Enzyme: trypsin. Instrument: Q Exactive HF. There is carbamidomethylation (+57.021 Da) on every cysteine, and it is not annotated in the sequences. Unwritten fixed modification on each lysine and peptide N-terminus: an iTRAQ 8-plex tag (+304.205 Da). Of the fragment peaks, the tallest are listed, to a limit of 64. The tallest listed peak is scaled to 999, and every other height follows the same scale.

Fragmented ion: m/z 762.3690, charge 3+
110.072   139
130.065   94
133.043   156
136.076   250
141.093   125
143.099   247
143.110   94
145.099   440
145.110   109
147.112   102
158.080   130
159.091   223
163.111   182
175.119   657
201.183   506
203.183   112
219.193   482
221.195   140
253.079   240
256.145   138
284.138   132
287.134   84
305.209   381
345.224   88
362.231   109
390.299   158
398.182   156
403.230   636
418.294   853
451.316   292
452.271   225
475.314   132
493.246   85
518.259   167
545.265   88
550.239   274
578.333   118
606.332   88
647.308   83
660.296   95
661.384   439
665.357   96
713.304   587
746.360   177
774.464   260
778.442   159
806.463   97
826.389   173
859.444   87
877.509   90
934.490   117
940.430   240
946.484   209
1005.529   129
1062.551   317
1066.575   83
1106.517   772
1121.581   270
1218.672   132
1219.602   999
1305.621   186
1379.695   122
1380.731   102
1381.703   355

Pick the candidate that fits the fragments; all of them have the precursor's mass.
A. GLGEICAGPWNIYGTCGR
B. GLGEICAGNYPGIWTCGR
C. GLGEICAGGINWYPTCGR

A fits best. Match counts for b and y ions: 12 for A, 8 for B and 8 for C.

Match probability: 0.99
Annotated peaks: {"y1 +R": 175.119, "y5": 550.239, "y6 +Y": 713.304, "y7 +I": 826.389, "y8 +N": 940.430, "b1 +G": 362.231, "b2 +L": 475.314, "b4 +GE": 661.384, "b5 +I": 774.464, "b6 +C": 934.490, "b7 +A": 1005.529, "b8 +G": 1062.551, "internal PWN": 398.182, "imm(C(cam))": 133.043, "imm(Y)": 136.076, "imm(W)": 159.091, "tag ion": 305.209}